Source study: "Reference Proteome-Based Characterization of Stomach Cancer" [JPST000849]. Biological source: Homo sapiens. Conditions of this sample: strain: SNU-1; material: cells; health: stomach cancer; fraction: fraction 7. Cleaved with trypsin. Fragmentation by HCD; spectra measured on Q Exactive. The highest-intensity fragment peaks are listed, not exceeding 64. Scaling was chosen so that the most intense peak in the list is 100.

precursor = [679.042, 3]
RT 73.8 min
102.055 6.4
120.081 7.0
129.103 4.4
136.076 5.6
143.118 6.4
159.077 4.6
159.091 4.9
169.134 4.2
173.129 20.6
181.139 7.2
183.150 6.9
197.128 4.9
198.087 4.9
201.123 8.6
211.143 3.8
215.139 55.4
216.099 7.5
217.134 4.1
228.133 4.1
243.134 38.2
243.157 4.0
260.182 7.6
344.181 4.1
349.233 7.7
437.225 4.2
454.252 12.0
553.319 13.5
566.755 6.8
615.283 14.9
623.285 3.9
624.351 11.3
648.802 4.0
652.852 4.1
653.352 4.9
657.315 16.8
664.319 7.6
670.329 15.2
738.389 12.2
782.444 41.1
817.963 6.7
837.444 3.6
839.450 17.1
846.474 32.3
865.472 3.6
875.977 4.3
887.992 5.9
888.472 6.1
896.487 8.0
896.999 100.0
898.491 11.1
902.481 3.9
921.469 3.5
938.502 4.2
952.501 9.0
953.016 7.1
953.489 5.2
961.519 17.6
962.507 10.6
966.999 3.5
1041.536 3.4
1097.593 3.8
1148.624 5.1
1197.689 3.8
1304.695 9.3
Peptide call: LETGAPR[Label:13C(6)]PPATVTNAVSWR[Label:13C(6)], confident
Modifications: a heavy SILAC label on R7 and a heavy SILAC label on R19
Matched intensity: 71%
Cleavages seen: 13 of 18
From protein: AP-1 complex subunit mu-1 (AP1M1, Q9BXS5)
Protein positions: 142-160
Measured neutral mass: 2034.104 Da
Assigned peaks: 181.139: y1; 454.252: y3; 553.319: y4; 624.351: y5; 738.389: y6; 839.450: y7; 938.502: y8; 1304.695: y12; 652.852: y12 2+; 782.444: y14 2+; 817.963: y15 2+; 846.474: y16 2+; 896.999: y17 2+; 961.519: y18 2+; 243.134: b2; 344.181: b3; 1097.593: b11; 437.225: y3-NH3; 887.992: y17-H2O 2+; 888.472: y17-NH3 2+; 952.501: y18-H2O 2+; 953.016: y18-NH3 2+; 215.139: a2; 159.077: internal TG; 173.129: internal TV-CO; 198.087: internal TN-H2O; 201.123: internal TV; 216.099: internal TN; 260.182: internal PR[Label:13C(6)]; 102.055: E immonium; 159.091: W immonium; 653.352: y12 2+ isotope